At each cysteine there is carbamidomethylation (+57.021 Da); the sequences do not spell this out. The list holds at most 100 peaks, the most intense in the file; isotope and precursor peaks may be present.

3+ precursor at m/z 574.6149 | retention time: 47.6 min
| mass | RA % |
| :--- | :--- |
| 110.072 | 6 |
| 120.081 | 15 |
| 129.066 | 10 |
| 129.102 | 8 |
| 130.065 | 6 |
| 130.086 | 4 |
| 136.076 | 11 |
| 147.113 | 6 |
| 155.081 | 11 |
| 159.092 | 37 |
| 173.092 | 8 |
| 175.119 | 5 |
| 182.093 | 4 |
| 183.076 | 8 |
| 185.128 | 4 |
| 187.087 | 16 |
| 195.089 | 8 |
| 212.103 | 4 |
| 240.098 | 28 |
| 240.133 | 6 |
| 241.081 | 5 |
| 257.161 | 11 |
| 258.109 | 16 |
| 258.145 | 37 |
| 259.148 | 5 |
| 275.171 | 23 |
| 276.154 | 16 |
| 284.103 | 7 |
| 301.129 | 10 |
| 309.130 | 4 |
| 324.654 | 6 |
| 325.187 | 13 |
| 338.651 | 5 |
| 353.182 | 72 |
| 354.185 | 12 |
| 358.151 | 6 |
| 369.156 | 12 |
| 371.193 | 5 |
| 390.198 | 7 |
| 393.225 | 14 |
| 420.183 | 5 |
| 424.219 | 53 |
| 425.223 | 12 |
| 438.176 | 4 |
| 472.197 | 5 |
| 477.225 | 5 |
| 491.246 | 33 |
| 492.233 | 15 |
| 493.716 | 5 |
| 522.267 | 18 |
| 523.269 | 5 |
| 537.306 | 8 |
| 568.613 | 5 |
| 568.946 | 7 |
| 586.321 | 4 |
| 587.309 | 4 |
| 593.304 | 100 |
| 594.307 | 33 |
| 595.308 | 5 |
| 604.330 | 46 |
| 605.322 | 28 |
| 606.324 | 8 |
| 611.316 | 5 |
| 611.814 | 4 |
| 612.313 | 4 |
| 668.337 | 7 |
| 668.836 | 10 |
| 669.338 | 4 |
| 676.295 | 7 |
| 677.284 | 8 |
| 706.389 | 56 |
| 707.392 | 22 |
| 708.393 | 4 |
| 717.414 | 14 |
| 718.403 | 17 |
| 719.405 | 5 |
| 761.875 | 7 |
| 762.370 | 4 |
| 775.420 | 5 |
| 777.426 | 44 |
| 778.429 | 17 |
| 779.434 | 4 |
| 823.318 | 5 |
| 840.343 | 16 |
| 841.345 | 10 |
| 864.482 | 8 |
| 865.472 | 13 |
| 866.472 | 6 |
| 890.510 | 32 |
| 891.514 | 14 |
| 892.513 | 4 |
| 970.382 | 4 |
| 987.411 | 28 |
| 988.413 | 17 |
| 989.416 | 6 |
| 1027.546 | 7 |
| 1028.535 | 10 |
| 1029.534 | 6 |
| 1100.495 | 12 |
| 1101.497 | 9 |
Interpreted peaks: 147.11: y1 +K, 275.17: y2 +Q, 390.20: y3 +D, 491.25: y4 +T, 604.33: y5 +L, 717.41: y6 +I, 864.48: y7 +F, 1027.55: y8 +Y, 611.32: y10²⁺ +GH, 668.84: y11²⁺ +N[Deamidated], 761.88: y12²⁺ +W, 129.10: y1-H2O, 130.09: y1-NH3, 257.16: y2-H2O, 258.15: y2-NH3, 187.09: y3-NH3²⁺, 586.32: y5-H2O, 587.31: y5-NH3, 182.09: b2-H2O, 183.08: b2-NH3, 369.16: b3-NH3, 677.28: b6-H2O, 840.34: b7-H2O, 987.41: b8-H2O, 1100.50: b9-H2O, 568.61: precursor-H2O³⁺, 358.15: GHY internal, 537.31: YFIL internal, 110.07: imm H, 120.08: imm F, 136.08: imm Y, 159.09: imm W, 259.15: y2-NH3 isotope, 568.95: precursor-H2O³⁺ isotope, 611.81: y10²⁺ isotope, 612.31: y10²⁺ 2nd isotope, 669.34: y11²⁺ isotope, 762.37: y12²⁺ isotope, 841.35: b7-H2O isotope, 988.41: b8-H2O isotope, 989.42: b8-H2O 2nd isotope, 1101.50: b9-H2O isotope
Suggested sequence: QAWN[Deamidated]GHYFILTDQK (confidence 0.80); Q[Deamidated]AWNGHYFILTDQK (confidence 0.10); QAWNGHYFILTDQK picked at isotope +1 (confidence 0.05)

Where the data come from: The sample was obtained from Homo sapiens. The proteins had been digested by trypsin. Note that fragmentation was by HCD.